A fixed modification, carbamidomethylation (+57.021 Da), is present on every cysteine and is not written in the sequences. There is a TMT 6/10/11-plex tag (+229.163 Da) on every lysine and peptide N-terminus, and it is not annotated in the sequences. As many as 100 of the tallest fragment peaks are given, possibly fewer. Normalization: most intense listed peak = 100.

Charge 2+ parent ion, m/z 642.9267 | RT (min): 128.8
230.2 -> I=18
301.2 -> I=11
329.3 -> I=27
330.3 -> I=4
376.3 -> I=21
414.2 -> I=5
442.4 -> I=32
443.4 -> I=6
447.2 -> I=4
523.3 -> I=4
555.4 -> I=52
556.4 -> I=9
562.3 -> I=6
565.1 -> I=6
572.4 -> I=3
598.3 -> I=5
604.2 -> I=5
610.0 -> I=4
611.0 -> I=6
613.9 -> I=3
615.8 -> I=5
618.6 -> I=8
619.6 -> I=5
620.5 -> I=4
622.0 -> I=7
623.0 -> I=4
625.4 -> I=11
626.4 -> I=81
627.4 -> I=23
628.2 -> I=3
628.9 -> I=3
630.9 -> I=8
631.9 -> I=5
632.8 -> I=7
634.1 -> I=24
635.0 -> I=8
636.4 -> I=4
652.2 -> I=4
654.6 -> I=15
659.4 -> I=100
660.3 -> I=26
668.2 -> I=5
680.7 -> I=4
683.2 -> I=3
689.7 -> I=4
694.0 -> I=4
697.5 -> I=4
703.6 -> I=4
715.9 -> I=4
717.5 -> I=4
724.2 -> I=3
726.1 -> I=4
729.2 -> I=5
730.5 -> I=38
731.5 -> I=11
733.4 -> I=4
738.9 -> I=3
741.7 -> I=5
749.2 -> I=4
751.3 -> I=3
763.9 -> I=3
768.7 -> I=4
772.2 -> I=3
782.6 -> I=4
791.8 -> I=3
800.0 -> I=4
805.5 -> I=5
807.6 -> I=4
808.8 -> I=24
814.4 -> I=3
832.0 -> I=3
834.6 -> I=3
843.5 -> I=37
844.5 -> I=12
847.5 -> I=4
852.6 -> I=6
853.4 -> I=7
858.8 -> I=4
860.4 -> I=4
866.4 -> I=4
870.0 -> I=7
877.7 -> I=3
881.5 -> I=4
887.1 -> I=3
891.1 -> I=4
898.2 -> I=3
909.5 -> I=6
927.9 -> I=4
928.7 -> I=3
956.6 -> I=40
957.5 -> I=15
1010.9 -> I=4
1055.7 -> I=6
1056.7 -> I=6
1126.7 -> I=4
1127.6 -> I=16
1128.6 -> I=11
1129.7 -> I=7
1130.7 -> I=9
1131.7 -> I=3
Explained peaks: 376.3 -> y1, 562.3 -> y2, 659.4 -> y3, 730.5 -> y4, 843.5 -> y5, 956.6 -> y6, 329.3 -> b1, 442.4 -> b2, 555.4 -> b3, 626.4 -> b4, 909.5 -> b6, 301.2 -> a1, 634.1 -> precursor-H2O(2+), 443.4 -> b2 iso1, 556.4 -> b3 iso1, 627.4 -> b4 iso1, 660.3 -> y3 iso1, 731.5 -> y4 iso1, 844.5 -> y5 iso1, 957.5 -> y6 iso1
Likeliest peptide: VILAPWK
Assignment confidence: high
Alternative assignments: none found
Elemental formula: C58[13C]8H107N11[15N]2O12
Calculated mass: 1283.8371 Da
Precursor error: +1.3 ppm
Explained intensity: 58%
From protein: Platelet endothelial cell adhesion molecule (PECAM1, P16284)
Organism: Homo sapiens
Residues the ladder does not order: none

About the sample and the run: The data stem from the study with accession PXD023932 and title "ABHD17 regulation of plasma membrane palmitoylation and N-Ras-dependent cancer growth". Sample: Homo sapiens. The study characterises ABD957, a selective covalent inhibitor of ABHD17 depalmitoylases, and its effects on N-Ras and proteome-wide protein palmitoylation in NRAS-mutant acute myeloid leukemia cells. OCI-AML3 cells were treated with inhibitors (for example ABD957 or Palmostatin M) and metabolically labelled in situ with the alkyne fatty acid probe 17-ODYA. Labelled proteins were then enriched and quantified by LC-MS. Sample conditions: strain: OCI-AML3; material: cells. Enzyme: trypsin. Fragmentation mode: CID. Fragment tolerance: 0.5 m/z.